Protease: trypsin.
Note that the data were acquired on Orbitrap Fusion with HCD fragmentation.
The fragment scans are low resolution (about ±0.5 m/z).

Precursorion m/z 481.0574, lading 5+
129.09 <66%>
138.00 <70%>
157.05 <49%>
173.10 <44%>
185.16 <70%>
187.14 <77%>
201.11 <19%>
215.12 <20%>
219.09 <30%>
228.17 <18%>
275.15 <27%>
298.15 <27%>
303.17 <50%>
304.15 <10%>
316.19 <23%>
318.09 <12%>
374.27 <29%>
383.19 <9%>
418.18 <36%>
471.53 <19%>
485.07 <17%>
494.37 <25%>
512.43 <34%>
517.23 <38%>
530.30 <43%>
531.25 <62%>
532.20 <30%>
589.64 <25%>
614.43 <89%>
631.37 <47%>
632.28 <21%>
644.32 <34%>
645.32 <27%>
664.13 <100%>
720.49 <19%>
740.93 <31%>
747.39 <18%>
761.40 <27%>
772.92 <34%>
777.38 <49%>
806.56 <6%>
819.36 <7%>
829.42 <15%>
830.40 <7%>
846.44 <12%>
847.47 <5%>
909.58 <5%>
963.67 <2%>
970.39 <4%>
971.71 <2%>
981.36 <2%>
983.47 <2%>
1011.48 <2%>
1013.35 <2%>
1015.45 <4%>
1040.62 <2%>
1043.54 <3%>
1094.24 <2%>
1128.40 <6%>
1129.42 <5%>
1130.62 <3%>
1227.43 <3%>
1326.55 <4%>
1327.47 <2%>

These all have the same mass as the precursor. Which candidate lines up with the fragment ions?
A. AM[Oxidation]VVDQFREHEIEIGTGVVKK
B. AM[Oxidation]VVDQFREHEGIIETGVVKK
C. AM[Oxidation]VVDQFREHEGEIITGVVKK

Choice C (AM[Oxidation]VVDQFREHEGEIITGVVKK). Number of matched b and y ions: 14 for A, 14 for B and 16 for C.

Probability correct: 0.99
Identified fragments: 275.15 -> y2; 138.00 -> y2^2+; 374.27 -> y3; 530.30 -> y5; 631.37 -> y6; 316.19 -> y6^2+; 1043.54 -> y10; 777.38 -> y20^3+; 219.09 -> b2; 318.09 -> b3; 772.92 -> b13^2+; 829.42 -> b14^2+; 129.09 -> y1-H2O; 201.11 -> b2-H2O